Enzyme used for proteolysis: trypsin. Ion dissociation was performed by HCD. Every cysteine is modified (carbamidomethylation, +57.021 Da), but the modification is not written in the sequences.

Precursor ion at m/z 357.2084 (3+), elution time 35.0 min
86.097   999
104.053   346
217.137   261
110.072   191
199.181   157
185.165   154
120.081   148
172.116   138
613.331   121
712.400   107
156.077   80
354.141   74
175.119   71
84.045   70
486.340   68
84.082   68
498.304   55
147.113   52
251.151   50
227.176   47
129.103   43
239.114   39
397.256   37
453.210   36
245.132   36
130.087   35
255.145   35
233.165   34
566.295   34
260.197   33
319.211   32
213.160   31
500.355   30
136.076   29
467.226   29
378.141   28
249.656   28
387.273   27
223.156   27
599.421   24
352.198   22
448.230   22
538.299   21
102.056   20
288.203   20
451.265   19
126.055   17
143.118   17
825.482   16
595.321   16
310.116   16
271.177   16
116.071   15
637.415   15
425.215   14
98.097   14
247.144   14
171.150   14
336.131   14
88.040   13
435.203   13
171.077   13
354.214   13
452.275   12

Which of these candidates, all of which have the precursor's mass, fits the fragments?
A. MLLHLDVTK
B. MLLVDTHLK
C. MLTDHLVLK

Answer: B
Matched b and y ions per candidate: 4 for A, 9 for B and 4 for C.

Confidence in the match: 99%
Peak labels: imm(K-NH3) (84.08); imm(L/I) (86.10); imm(D) (88.04); imm(M) (104.05); imm(H) (110.07); y1-H2O (129.10); y1-NH3 (130.09); y1 (147.11); LV-CO internal (185.17); LL-CO internal (199.18); LV internal (213.16); a2 (217.14); HL-CO internal (223.16); LL internal (227.18); TH internal (239.11); b2 (245.13); y4(2+) (249.66); HL internal (251.15); y2 (260.20); DTH-H2O internal (336.13); THL internal (352.20); DTH internal (354.14); y3 (397.26); VDTH internal (453.21); DTHL internal (467.23); y4 (498.30); y5-H2O (595.32); y5 (613.33); y6 (712.40); y7 (825.48)